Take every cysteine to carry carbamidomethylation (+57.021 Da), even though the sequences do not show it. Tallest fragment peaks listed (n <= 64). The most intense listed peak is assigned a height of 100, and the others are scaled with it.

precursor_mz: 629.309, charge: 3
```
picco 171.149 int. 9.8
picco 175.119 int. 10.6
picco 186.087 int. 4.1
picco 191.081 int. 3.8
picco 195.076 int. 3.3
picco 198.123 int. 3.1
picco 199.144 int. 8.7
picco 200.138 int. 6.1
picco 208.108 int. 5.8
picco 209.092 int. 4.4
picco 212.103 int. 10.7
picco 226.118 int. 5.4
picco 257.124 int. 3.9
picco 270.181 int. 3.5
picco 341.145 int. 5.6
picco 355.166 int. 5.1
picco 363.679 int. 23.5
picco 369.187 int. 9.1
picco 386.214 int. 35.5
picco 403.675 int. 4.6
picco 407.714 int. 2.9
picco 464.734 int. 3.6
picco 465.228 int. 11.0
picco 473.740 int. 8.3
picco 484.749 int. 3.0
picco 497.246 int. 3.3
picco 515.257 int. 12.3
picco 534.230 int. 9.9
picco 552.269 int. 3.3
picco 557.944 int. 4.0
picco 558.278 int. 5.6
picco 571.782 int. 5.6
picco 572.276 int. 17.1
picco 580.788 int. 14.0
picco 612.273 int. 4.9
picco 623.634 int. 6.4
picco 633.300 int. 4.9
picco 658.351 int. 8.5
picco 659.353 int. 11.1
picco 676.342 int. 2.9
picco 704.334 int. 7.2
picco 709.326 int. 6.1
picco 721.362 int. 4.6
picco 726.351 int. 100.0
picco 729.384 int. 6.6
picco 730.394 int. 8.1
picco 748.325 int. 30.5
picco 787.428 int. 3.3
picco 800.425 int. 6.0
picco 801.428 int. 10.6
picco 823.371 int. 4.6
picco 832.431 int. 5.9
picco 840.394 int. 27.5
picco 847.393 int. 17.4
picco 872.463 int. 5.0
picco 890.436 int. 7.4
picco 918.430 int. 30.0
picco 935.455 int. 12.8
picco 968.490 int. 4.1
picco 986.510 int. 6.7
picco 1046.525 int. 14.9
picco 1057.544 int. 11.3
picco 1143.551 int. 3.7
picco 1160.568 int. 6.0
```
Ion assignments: 175.119 is y1, 200.138 is internal AK, 212.103 is internal NP, 341.145 is internal PNE, 355.166 is y6-NH3 2+, 363.679 is y6 2+, 369.187 is y3-NH3, 386.214 is y3, 484.749 is y8 2+, 497.246 is y4-H2O, 515.257 is y4, 534.230 is internal DDRF, 557.944 is y14 3+, 558.278 is y14 3+ isotope, 571.782 is b10-H2O 2+, 572.276 is b10-NH3 2+, 580.788 is b10 2+, 612.273 is y5-NH3, 623.634 is p-NH3 3+, 633.300 is b5, 709.326 is y6-NH3, 726.351 is y6, 748.325 is b6, 823.371 is y7-NH3, 840.394 is y7, 847.393 is b7, 890.436 is a8, 918.430 is b8, 968.490 is y8, 1046.525 is b9, 1143.551 is b10-NH3, 1160.568 is b10
Top hit: VDDRFDVAKNPNEPNR
Confidence in the match: 99%
Modifications: none | Molecular formula: C79H124N26O28 | Bond coverage: 10 of 15 | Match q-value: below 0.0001 | Residues whose order the peaks leave open: V1-D2, D3-F5, P11-N12, P14-N15
Further peaks fit a co-eluting peptide: VVANAAAPIEGSR, charge 2, m/z 627.84; its peaks: 199.144 is b2, 270.181 is b3, 658.351 is y6, 729.384 is y7, 800.425 is y8

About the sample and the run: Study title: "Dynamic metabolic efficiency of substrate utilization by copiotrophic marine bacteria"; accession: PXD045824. Organisms in this study: Alteromonas macleodii and Ruegeria pomeroyi DSS-3. Sample details: strain: DSS-3; material: cells; medium: acetate. Digestion protease: trypsin. These spectra were measured on Orbitrap Fusion.